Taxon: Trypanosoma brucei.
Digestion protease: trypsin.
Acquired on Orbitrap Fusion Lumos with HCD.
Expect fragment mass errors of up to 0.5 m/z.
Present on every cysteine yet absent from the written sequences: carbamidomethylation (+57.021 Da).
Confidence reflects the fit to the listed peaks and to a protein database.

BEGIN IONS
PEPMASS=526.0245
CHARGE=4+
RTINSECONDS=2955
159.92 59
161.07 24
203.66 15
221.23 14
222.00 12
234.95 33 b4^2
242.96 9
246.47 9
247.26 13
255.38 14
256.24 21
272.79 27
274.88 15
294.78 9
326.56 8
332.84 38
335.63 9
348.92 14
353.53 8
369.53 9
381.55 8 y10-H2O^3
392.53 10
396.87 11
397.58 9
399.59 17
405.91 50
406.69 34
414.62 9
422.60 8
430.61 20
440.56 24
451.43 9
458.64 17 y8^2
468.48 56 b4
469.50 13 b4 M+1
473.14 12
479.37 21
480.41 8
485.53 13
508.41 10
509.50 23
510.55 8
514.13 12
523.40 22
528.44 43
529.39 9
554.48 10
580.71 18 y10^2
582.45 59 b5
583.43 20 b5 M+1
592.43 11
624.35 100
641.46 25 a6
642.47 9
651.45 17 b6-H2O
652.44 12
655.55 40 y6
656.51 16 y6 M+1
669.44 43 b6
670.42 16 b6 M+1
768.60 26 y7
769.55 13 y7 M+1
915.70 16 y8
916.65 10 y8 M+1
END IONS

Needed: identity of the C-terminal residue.
Lysine, written K.

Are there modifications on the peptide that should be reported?
Negative.

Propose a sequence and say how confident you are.
1) DRPVNSWSDEFLKPPVSK (99%)

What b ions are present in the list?
b4, b5 and b6.